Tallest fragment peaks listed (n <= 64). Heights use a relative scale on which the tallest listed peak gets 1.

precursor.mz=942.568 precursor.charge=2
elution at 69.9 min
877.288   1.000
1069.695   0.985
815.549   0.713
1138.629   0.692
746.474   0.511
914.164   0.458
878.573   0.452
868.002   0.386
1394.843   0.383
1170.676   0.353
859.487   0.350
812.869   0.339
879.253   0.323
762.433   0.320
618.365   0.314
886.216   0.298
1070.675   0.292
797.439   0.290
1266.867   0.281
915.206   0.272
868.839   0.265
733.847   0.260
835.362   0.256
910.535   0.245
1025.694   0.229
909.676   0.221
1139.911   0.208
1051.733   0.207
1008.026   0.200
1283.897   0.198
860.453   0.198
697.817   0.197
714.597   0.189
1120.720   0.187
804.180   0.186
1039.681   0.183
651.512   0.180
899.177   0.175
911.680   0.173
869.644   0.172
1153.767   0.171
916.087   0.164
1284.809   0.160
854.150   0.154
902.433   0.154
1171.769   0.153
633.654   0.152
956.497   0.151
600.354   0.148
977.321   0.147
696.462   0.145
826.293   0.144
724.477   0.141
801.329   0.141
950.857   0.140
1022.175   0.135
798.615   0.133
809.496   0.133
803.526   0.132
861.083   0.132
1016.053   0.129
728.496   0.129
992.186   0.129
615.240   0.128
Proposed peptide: KSKEQLTPLIKKAGTEL [0.75]; or GFSLLRGRLGRAPALGRS [0.05]; or another sequence or form [0.20]
Another sequence also explains some of the peaks.
Precursor neutral mass: 1883.121 Da
Peak identities for the first candidate: 600.354 is y6-H2O+, 618.365 is y6+, 724.477 is b13-H2O++, 762.433 is y14-NH3++, 797.439 is b7-H2O+, 868.002 is b16-H2O++, 1069.695 is y10+, 1170.676 is y11+, 1394.843 is b12+

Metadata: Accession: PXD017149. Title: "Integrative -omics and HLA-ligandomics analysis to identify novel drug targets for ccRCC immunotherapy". Taxonomy: Homo sapiens. Sample details: material: tumor tissue; clinical group: clear cell renal cell carcinoma; extract: HLA class II peptides (Tü39 and L243 immunoprecipitation). No protease step here; the peptides were measured undigested. Spectra were acquired by CID fragmentation; the instrument was LTQ Orbitrap.